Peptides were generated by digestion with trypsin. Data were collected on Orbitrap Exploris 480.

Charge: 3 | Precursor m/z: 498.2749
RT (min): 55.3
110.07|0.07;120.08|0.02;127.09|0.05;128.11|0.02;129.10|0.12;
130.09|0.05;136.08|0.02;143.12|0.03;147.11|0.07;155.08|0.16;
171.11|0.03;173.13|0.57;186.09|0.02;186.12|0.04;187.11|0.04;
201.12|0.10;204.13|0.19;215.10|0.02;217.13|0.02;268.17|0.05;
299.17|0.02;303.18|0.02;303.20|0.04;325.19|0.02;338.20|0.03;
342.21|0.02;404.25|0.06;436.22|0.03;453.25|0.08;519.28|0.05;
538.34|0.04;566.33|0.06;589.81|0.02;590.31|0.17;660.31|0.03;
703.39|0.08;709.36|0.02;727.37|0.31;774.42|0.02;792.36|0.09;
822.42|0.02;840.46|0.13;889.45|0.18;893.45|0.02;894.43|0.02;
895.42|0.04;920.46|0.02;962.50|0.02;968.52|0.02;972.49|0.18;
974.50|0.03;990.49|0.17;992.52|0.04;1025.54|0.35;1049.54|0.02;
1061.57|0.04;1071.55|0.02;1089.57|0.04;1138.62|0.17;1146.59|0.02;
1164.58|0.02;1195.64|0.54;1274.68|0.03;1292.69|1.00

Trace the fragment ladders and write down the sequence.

At charge 3+, a precursor m/z of 498.2749 gives a neutral mass of 1491.803 Da.

y-ion series, C-terminus onward, starting at 19.018 (water plus a proton):
y1 147.11: +128.09 = K
y2 204.13: +57.02 = G
y3 303.20: +99.07 = V
y4 404.25: +101.05 = T
y5 519.28: +115.03 = D
y6 590.31: +71.03 = A
y7 727.37: +137.06 = H
y8 840.46: +113.09 = L/I
y9 968.52: +128.06 = Q
y10 1025.54: +57.02 = G
y11 1138.62: +113.08 = L/I
y12 1195.64: +57.02 = G
y13 1292.69: +97.05 = P
Mass difference, last y ion to MH+: 200.12 = possibly L/I + S, or T + V

The b ions, taken from the N-terminus, build up from a proton (1.007):
b2 201.12: +200.11 = possibly L/I + S, or T + V
b ion 1089.57: +888.45 = a gap of unknown composition

What the steps support is (200.11 Da)PGLGQLHADTVGK; they leave the rest open. Leu and Ile weigh the same, so both are written L.

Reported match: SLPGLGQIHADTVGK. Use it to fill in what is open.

200.11: SL, 200.116 by calculation
Whole peptide: calculated 1491.805 Da, measured 1491.803.

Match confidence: 99%
Fragment ions: 110.07 = imm. H; 127.09 = internal PG-28; 129.10 = y1-18; 130.09 = y1-17; 143.12 = internal GL-28; 147.11 = y1; 155.08 = internal PG; 171.11 = internal GL; 173.13 = a2; 186.09 = internal GQ; 186.12 = y2-18; 187.11 = y2-17; 201.12 = b2; 204.13 = y2; 268.17 = internal LPG; 299.17 = internal LGQ; 303.20 = y3; 325.19 = internal PGLG; 404.25 = y4; 453.25 = internal PGLGQ; 519.28 = y5; 566.33 = internal PGLGQI; 589.81 = y12-17^2+; 590.31 = y6; 703.39 = y14^2+; 709.36 = y7-18; 727.37 = y7; 840.46 = y8; 968.52 = y9; 1025.54 = y10; 1061.57 = a11; 1071.55 = b11-18; 1089.57 = b11; 1138.62 = y11; 1195.64 = y12; 1274.68 = y13-18; 1292.69 = y13